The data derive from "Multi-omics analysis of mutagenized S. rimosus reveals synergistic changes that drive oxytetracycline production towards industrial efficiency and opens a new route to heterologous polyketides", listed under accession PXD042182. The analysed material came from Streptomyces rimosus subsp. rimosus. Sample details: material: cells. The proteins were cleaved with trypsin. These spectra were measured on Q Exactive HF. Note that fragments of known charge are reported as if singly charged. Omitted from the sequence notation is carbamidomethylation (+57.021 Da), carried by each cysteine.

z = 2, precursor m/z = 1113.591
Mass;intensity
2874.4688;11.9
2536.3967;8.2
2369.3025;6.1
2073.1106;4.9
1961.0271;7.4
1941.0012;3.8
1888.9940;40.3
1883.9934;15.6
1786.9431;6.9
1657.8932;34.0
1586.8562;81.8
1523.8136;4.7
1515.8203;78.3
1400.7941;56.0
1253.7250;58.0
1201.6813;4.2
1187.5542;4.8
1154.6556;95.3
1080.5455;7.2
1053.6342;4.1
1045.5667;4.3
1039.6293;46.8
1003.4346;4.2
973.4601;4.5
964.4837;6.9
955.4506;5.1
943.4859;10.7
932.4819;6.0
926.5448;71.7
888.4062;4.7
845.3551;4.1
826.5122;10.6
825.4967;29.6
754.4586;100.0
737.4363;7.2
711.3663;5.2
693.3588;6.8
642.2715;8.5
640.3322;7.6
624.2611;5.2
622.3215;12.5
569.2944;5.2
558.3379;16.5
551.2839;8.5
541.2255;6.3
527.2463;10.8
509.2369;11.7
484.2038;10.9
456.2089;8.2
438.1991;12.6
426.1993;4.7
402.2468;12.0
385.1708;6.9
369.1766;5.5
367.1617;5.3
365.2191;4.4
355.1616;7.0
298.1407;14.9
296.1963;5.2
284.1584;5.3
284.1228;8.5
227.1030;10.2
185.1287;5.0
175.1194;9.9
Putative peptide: LATGPEAADFVDITAPVGVNIR
Chance of being right: 99%
Cleavages seen: 17 of 21
From protein: Fructose-1,6-bisphosphatase (glpX, A0ABY3YZG8)
Species: Streptomyces rimosus
Measured neutral mass: 2225.167 Da
Explained peaks:
175.1194,y(1)
402.2468,y(3)
558.3379,y(5)
754.4586,y(7)
825.4967,y(8)
926.5448,y(9)
1039.6293,y(10)
1154.6556,y(11)
1253.7250,y(12)
1400.7941,y(13)
1515.8203,y(14)
1586.8562,y(15)
1657.8932,y(16)
1786.9431,y(17)
1883.9934,y(18)
1941.0012,y(19)
185.1287,b(2)
569.2944,b(6)
640.3322,b(7)
711.3663,b(8)
973.4601,b(10)
1187.5542,b(12)
737.4363,y(7)-17
551.2839,b(6)-18
622.3215,b(7)-18
693.3588,b(8)-18
955.4506,b(10)-18
227.1030,int(PE)
284.1228,int(GPE)
298.1407,int(PEA)
355.1616,int(GPEA)
369.1766,int(PEAA)
385.1708,int(TGPE)
484.2038,int(PEAAD)